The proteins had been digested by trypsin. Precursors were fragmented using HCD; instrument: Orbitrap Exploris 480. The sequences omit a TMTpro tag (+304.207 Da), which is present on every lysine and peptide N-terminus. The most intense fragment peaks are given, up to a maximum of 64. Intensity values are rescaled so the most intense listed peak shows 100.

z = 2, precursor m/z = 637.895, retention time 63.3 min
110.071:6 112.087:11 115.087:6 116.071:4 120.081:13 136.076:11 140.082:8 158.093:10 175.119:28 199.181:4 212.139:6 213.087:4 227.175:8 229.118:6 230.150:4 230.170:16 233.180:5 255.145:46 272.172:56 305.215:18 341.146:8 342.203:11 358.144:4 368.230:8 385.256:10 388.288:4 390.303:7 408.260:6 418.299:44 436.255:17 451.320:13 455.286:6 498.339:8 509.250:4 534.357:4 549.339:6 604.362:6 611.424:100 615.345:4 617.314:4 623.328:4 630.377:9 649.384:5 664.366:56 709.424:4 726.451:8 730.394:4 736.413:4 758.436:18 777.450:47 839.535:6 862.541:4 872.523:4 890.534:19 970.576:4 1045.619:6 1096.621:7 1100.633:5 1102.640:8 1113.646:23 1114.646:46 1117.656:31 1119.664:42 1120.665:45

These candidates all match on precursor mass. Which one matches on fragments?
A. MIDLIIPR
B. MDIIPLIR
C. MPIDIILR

A, peptide MIDLIIPR. b and y ions matched in the spectrum: 12 for A, 7 for B and 3 for C.

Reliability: 0.99
Matched peaks: 175.119: y1, 272.172: y2, 385.256: y3, 498.339: y4, 611.424: y5, 726.451: y6, 839.535: y7, 436.255: b1, 549.339: b2, 664.366: b3, 777.450: b4, 890.534: b5, 158.093: y1-NH3, 255.145: y2-NH3, 368.230: y3-NH3, 709.424: y6-NH3, 872.523: b5-H2O, 408.260: a1, 862.541: a5, 199.181: internal-LI-CO, 227.175: internal-LI, 229.118: internal-ID, 342.203: internal-IDL, 455.286: internal-IDLI, 112.087: Imm-R-NH3, 305.215: cleaved tag